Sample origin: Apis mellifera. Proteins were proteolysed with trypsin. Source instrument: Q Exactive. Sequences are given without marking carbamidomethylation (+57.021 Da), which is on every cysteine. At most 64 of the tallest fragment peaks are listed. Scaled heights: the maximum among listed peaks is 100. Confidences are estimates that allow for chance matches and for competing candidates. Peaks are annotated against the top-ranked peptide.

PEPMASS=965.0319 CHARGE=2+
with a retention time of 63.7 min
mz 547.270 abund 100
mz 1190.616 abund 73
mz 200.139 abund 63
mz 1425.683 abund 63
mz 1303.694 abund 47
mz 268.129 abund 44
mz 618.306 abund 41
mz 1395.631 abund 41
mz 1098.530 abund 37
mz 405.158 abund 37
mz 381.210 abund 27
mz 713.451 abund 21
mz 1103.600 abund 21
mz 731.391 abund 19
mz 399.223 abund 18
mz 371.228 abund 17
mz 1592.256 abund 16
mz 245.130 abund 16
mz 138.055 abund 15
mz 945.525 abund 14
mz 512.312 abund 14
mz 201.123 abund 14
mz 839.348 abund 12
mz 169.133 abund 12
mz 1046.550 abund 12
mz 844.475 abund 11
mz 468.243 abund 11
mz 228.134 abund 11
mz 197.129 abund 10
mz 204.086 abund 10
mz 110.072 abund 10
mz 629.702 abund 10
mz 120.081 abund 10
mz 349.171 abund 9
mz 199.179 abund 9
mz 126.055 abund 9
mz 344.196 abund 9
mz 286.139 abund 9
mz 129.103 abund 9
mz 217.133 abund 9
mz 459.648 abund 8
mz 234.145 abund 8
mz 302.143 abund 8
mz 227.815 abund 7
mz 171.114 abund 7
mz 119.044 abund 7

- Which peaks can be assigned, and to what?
  234.145 y2+ +SK, 349.171 y3+ +D, 547.270 y5+ +PT, 618.306 y6+ +A, 731.391 y7+ +I, 844.475 y8+ +I, 945.525 y9+ +T, 1103.600 y11+ +GT, 1190.616 y12+ +S, 1303.694 y13+ +I, 228.134 b2+ +NI, 129.103 y1-H2O+, 200.139 a2+, 201.123 SI internal, 268.129 PTS-H2O internal, 286.139 PTS internal, 371.228 IISG internal, 399.223 IPTS internal

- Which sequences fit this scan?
  NIPTSIISGTTIIAPTDSK (secure)

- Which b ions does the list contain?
  b2.